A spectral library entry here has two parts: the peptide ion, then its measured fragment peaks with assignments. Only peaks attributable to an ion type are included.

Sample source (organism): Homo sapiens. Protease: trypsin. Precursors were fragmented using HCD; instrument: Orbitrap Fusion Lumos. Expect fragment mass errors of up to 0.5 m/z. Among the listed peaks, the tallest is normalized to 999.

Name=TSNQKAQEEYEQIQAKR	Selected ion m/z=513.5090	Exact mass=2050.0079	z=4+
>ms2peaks
872.44, 190 [y7]
743.35, 340 [y6]
616.49, 211 [y5 isotope]
615.52, 467 [y5]
590.18, 175 [b10^2]
518.24, 259 [y8^2]
503.32, 174 [y4 isotope]
502.25, 392 [y4]
374.18, 315 [y3]
372.25, 159 [y6^2]
303.16, 136 [y2]
189.08, 327 [b2]
175.11, 999 [y1]
160.96, 528 [a2]
ID confidence: firm

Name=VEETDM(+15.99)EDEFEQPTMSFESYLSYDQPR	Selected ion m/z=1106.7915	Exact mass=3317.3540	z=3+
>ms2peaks
1492.65, 379 [y12 isotope]
1491.68, 756 [y12]
1404.51, 278 [y11]
1370.53, 285 [b11]
1258.45, 275 [y10 isotope]
1257.56, 464 [y10]
1128.55, 450 [y9]
1094.47, 480 [b9]
1041.49, 416 [y8]
878.37, 740 [y7]
765.28, 999 [y6]
678.18, 372 [y5]
441.10, 265 [b4-H2O]
400.18, 799 [y3]
272.12, 380 [y2]
229.09, 462 [b2]
201.12, 314 [a2]
175.01, 345 [y1]
ID confidence: good

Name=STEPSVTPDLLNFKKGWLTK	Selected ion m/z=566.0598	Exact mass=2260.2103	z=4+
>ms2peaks
1122.56, 293 [y9 isotope]
1121.64, 372 [y9]
860.41, 380 [y7]
780.80, 436 [y13^2]
732.41, 361 [y6]
731.89, 546 [y12^2]
634.56, 240 [b17^3]
604.35, 274 [y5]
521.02, 826 [y13^3]
300.18, 215 [b3-H2O]
248.14, 493 [y2]
171.08, 999 [b2-H2O]
160.95, 450 [a2]
159.06, 654 [imm W]
ID confidence: firm